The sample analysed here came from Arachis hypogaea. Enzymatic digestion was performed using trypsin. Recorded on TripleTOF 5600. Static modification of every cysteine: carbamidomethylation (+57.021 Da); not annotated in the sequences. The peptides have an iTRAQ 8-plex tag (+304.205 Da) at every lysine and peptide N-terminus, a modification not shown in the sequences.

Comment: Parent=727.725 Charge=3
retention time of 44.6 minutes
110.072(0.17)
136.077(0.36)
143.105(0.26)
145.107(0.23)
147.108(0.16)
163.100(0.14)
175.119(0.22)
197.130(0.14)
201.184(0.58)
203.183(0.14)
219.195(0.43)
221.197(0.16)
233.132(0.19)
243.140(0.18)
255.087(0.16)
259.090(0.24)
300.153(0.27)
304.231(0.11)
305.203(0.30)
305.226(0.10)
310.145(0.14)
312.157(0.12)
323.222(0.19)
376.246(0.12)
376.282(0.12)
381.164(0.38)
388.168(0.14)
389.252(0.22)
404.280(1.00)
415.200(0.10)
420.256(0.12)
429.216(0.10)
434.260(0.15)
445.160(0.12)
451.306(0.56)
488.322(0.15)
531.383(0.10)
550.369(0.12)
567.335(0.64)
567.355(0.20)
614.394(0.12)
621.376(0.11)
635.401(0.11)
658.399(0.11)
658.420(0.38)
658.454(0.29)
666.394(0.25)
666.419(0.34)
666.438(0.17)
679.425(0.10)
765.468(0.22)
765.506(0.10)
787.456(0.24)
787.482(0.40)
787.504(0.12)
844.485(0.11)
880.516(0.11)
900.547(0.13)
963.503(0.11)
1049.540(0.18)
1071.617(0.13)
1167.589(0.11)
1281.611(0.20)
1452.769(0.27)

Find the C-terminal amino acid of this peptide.
It is arginine (R).

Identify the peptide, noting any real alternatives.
{"VYVVDDDGNLEGLVTLR": 0.99}

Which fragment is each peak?
y_1 (175.119) | y_3 (389.252) | y_4 (488.322) | y_6 (658.420) | y_7 (787.456) | y_8 (900.547) | y_10 (1071.617) | b_1 (404.280) | b_2 (567.335) | b_3 (666.419) | b_4 (765.468) | b_5 (880.516) | b_8 (1167.589) | b_9 (1281.611) | a_1 (376.282) | int LEG (300.153) | int VDDD (445.160) | Y immonium (136.077)